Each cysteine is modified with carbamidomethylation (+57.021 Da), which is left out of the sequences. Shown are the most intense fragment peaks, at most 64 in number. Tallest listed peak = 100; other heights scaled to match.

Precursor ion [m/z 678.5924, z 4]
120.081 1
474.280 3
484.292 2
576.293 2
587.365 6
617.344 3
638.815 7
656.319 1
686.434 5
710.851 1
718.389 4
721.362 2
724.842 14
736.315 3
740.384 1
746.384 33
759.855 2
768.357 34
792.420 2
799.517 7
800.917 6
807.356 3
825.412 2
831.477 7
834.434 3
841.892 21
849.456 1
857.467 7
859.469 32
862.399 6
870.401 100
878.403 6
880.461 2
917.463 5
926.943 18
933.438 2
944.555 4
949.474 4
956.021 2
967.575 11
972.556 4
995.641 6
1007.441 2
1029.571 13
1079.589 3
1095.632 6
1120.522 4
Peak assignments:
| m/z | ion |
|---|---|
| 576.293 | y4 |
| 736.315 | y5 +C |
| 807.356 | y6 +A |
| 878.403 | y7 +A |
| 1007.441 | y8 +E |
| 1120.522 | y9 +L |
| 638.815 | y10^2 +R |
| 724.842 | y12^2 +GD |
| 768.357 | y13^2 +S |
| 841.892 | y14^2 +F |
| 870.401 | y15^2 +G |
| 926.943 | y16^2 +L |
| 617.344 | b5 |
| 746.384 | b6 +E |
| 859.469 | b7 +L |
| 972.556 | b8 +L |
| 1029.571 | b9 +G |
| 718.389 | a6 |
| 831.477 | a7 |
| 944.555 | a8 |
| 120.081 | imm. F |
Peptide candidates:
- LREFAELLGFSGDRLEAACQCIR [0.99]
Modified residues: only the fixed ones | Chemical formula: C116H187N35O36S2 | Theoretical neutral mass: 2710.3319 Da | Error: +3.2 ppm | Explained intensity: 77% | Bonds covered: 14 of 22 | Protein match: Succinate--CoA ligase [ADP-forming] subunit beta, mitochondrial (BN1205_093800, A0A0F7V455) | Residues: 248-270 | Species: Toxoplasma gondii
Another precursor seems to contribute: NELHNLLDKPQLQGIPVLVLGNKR, 4+, precursor 677.90. Ions: y4 474.280, y5 587.365, y6 686.434, b6 721.362, y7 799.517, b8 949.474, y9 995.641

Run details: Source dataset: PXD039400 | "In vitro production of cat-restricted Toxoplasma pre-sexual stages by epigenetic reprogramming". The study's record names Homo sapiens and Toxoplasma gondii RH. The sample: strain: RH AP2XII-1 mAID / AP2XI-2 mAID; material: infected human foreskin fibroblast cells; genotype: AP2XII-1 and AP2XI-2 conditional double knockdown (auxin-inducible degron); treatment: indole-3-acetic acid (AP2 depletion); time: 48 h; medium: DMEM with 10% fetal bovine serum. The digestion used trypsin. Spectra from Q Exactive HF.